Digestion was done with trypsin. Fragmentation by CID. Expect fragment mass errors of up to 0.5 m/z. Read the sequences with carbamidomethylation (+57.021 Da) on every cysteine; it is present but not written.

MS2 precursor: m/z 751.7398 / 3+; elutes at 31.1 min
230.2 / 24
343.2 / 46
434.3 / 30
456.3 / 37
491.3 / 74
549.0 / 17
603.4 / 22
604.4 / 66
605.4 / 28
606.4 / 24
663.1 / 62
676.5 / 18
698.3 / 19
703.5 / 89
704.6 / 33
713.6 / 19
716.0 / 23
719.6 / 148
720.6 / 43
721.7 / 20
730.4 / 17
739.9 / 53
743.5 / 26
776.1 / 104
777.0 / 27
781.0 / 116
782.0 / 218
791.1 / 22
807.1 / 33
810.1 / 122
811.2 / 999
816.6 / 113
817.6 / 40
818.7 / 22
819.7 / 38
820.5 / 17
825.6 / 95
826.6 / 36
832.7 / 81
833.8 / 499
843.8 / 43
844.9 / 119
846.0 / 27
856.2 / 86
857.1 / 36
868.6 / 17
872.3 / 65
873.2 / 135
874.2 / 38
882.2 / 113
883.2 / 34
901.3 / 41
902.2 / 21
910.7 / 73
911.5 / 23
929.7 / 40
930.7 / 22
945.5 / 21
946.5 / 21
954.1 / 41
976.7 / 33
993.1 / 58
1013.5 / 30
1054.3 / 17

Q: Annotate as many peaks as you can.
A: y4 (434.3), y5 +G (491.3), y6 +I (604.4), y7 +V (703.5), y8 +I (816.6), y9 +L (929.7), b11^2 (663.1), b12^2 +L (719.6), b13^2 +I (776.1), b14^2 +V (825.6), b15^2 +I (882.2), b16^2 +G (910.7), y6 iso1 (605.4), y7 iso1 (704.6), y8 iso1 (817.6), y9 iso1 (930.7)

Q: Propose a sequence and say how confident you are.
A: AM(ox)KYDKDEVDLLIVIGSSLK 0.99

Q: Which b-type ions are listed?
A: b11, b12, b13, b14, b15 and b16.

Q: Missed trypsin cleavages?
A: 2 in total, after K3 and K6.